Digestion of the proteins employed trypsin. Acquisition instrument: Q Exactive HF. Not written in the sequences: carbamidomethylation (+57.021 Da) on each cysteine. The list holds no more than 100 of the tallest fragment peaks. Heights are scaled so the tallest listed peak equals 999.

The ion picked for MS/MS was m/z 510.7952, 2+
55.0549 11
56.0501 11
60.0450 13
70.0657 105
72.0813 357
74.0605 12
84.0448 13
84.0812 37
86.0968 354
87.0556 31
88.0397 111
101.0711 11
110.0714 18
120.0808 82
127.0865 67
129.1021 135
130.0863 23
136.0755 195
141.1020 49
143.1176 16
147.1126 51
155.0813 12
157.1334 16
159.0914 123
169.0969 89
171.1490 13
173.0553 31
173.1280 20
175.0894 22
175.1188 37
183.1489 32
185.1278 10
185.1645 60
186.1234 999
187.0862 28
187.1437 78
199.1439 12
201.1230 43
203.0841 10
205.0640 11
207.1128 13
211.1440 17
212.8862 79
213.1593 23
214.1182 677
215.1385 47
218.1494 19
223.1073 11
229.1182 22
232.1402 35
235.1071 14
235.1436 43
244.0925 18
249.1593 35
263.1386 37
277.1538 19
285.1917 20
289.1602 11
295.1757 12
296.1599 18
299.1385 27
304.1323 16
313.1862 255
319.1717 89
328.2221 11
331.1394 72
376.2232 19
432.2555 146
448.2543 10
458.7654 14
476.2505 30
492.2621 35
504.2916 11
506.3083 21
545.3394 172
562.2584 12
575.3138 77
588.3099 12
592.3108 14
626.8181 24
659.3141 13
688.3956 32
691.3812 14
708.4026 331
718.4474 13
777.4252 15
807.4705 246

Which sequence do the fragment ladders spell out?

The neutral mass calculated from the precursor m/z 510.7952 and charge 2+ is 1019.576 Da.

y ions, from the C-terminus, starting at water plus a proton (19.018):
y1 175.1188: +156.1010 = R
y2 232.1402: +57.0214 = G
y3 319.1717: +87.0315 = S
y4 432.2555: +113.0838 = L/I
y5 545.3394: +113.0839 = L/I
y6 708.4026: +163.0632 = Y
y7 807.4705: +99.0679 = V
Final y -> MH+: 213.11 = a gap, perhaps G + R, or N + V

b ions: N-terminus first, starting mass one proton (1.007):
b2 214.1182: +213.1109 = a gap, perhaps G + R, or N + V
b3 313.1862: +99.0680 = V
b4 476.2505: +163.0643 = Y

That gives (213.1109 Da)VYLLSGR; these steps do not settle the rest. Read L as L or I.

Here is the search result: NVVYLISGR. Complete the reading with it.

213.1109: NV, 213.111 by calculation
The peptide's calculated mass is 1019.576 Da.

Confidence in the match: confident
Matched peaks: 186.1234: a_2, 214.1182: b_2, 72.0813: immonium V, 86.0968: immonium L/I, 708.4026: y_6, 313.1862: b_3, 807.4705: y_7, 136.0755: immonium Y, 545.3394: y_5, 432.2555: y_4, 319.1717: y_3, 235.1436: int VY-CO, 201.1230: int IS, 175.1188: y_1, 263.1386: int VY, 249.1593: int YL-CO, 232.1402: y_2, 87.0556: a_1, 476.2505: b_4, 285.1917: a_3, 173.1280: int IS-CO, 277.1538: int YL, 376.2232: int VYL, 296.1599: b_3-NH3, 691.3812: y_6-NH3, 171.1490: int VV-CO, 60.0450: immonium S, 199.1439: int VV, 295.1757: b_3-H2O, 448.2543: a_4